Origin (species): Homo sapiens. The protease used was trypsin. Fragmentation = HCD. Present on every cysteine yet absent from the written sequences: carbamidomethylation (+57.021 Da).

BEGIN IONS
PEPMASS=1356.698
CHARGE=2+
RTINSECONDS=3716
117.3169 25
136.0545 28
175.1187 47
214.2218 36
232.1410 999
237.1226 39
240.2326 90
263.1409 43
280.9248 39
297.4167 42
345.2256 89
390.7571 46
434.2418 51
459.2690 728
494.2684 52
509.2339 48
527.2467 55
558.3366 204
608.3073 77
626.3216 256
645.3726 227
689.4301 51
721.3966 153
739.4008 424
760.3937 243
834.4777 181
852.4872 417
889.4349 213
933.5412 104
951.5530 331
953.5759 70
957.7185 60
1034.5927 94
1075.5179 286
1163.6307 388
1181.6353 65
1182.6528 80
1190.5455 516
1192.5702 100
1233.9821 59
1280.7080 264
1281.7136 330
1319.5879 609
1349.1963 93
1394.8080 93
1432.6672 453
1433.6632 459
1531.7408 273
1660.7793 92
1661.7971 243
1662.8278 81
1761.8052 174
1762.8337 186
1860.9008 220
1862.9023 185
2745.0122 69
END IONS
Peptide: TYVYVLIVTEVLEDWEDSVNIGR [99%]
Mods: none
Molecular formula: C124H190N28O40
Order not fixed by the main ion series: T1-Y4
Explained peaks: 175.1187 y1, 232.1410 y2, 345.2256 y3, 459.2690 y4, 558.3366 y5, 645.3726 y6, 760.3937 y7, 889.4349 y8, 1075.5179 y9, 1190.5455 y10, 1319.5879 y11, 1432.6672 y12, 1531.7408 y13, 1660.7793 y14, 1761.8052 y15, 1860.9008 y16, 527.2467 b4, 626.3216 b5, 739.4008 b6, 852.4872 b7, 951.5530 b8, 1181.6353 b10, 1280.7080 b11, 509.2339 b4-H2O, 608.3073 b5-H2O, 721.3966 b6-H2O, 834.4777 b7-H2O, 933.5412 b8-H2O, 1034.5927 b9-H2O, 1163.6307 b10-H2O, 237.1226 a2, 263.1409 internal-YV, 1281.7136 b11 13C, 1433.6632 y12 13C